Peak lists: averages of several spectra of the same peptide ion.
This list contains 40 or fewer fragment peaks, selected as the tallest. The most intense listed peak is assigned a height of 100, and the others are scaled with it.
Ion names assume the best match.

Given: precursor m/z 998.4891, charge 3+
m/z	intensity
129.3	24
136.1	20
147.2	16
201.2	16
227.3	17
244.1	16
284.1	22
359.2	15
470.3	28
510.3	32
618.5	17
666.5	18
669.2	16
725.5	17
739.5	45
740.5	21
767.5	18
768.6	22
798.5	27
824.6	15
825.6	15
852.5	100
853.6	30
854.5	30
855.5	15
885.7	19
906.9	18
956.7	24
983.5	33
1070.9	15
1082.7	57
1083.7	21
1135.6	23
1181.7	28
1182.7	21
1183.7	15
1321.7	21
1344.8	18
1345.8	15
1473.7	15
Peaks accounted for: 147.2 is y1 | 510.3 is y4 | 666.5 is y6 | 767.5 is y7 | 854.5 is y8 | 983.5 is y9 | 1082.7 is y10 | 1181.7 is y11 | 1344.8 is y12 | 1473.7 is y13 | 739.5 is b6 | 852.5 is b7 | 1135.6 is b9 | 1321.7 is b11 | 725.5 is b13 2+ | 825.6 is b15 2+ | 906.9 is b16 2+ | 956.7 is b17 2+ | 1070.9 is b19 2+ | 244.1 is y2-H2O | 824.6 is a7 | 136.1 is imm. Y | 740.5 is b6 isotope | 853.6 is b7 isotope | 855.5 is y8 isotope | 1083.7 is y10 isotope | 1182.7 is y11 isotope | 1345.8 is y12 isotope
Likeliest peptide: IRNPEEIPWGEAGAEYVVESTGVFTDK, very strong, 99%
PTMs: none | Matched intensity: 75% | Residues the ladder does not order: I1-E6, P8-W9, G10-E11, A12-G13, G22-V23, F24-D26

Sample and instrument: The origin of the sample is Zea mays. Peptides were fragmented with HCD. MS2 resolution: low (0.5 m/z tolerance).